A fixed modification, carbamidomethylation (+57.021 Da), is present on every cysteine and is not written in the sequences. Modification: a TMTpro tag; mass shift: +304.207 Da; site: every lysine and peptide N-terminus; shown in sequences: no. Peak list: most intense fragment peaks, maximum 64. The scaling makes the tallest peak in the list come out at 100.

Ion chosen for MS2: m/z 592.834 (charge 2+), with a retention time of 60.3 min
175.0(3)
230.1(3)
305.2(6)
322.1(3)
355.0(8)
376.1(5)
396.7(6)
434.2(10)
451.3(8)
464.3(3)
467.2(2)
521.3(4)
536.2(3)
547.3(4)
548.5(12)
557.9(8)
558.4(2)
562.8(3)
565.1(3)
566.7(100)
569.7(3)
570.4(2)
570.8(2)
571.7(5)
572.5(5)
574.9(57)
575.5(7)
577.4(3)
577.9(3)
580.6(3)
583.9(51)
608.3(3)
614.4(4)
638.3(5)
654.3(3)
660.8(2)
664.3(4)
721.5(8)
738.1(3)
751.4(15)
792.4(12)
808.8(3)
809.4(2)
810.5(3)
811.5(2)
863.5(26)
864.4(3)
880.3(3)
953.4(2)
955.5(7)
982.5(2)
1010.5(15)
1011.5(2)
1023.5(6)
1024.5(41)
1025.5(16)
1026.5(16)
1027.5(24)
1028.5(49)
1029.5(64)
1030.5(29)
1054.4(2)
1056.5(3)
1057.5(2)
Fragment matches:
ion	m/z
y1 +R	175.0
y2 +F	322.1
y4 +AA	464.3
y5 +L	577.4
y6 +S	664.3
y7 +S	751.4
b1 +E	434.2
b2 +S	521.3
b3 +S	608.3
b4 +L	721.5
b5 +A	792.4
b6 +A	863.5
b7 +F	1010.5
y2-NH3	305.2
parent-H2O^2	583.9
b6+i	864.4
b7+i	1011.5
Match: ESSLAAFR
P(correct): 99%
Modifications: only the fixed ones
Share of listed intensity explained: 24%
Backbone bonds with an ion: 7 of 7
Taxon: Streptomyces formicae
Neutral mass: 1183.653 Da
Residues whose order the peaks leave open: none

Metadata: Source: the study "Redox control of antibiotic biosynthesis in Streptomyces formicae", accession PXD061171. Sample species: Streptomyces formicae. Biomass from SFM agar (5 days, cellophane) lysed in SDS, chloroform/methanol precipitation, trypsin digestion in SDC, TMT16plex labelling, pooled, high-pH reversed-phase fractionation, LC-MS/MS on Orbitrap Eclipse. Recorded for this sample: material: whole-cell biomass; medium: SFM agar; time: 5 days growth. Enzyme: trypsin. Instrument = Orbitrap Eclipse; fragmentation = CID. The fragment scans are low resolution (about ±0.5 m/z).